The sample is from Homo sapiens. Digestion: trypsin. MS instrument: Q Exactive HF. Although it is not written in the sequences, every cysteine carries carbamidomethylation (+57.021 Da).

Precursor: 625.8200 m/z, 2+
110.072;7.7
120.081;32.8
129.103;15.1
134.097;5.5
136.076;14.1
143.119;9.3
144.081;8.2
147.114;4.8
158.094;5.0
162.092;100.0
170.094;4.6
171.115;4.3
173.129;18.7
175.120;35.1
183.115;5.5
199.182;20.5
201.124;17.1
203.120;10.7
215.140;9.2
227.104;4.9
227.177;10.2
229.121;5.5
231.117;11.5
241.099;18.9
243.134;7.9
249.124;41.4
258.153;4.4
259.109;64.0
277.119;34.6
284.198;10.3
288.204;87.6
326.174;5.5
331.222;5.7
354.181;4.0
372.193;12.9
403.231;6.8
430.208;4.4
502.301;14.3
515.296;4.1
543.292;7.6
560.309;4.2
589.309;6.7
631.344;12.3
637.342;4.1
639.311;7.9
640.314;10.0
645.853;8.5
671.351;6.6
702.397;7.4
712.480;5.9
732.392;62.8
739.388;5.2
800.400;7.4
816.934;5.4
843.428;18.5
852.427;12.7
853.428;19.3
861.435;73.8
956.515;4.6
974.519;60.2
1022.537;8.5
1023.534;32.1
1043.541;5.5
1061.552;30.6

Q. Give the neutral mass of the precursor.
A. Applying (m/z − 1.00728) × 2 yields 1249.625 Da.

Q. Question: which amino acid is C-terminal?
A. R (arginine).

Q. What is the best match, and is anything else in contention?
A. [+42.0106]-FSLETEVDLR - fairly high

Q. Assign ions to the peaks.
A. 175.120 [y1 +R], 288.204 [y2 +L], 403.231 [y3 +D], 502.301 [y4 +V], 631.344 [y5 +E], 732.392 [y6 +T], 861.435 [y7 +E], 974.519 [y8 +L], 1061.552 [y9 +S], 277.119 [b2 +[+42.0106]-FS], 158.094 [y1-NH3], 843.428 [y7-H2O], 956.515 [y8-H2O], 1043.541 [y9-H2O], 259.109 [b2-H2O], 372.193 [b3-H2O], 162.092 [a1], 249.124 [a2], 173.129 [SL-CO internal], 183.115 [SL-H2O internal], 201.124 [SL internal], 215.140 [LE-CO internal], 229.121 [EV internal], 243.134 [LE internal], 120.081 [Imm-F]

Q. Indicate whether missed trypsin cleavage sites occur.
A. There are none.

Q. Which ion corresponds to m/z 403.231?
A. The signal at m/z 403.231 is annotated y3: the last 3 residues (DLR), charge 1+.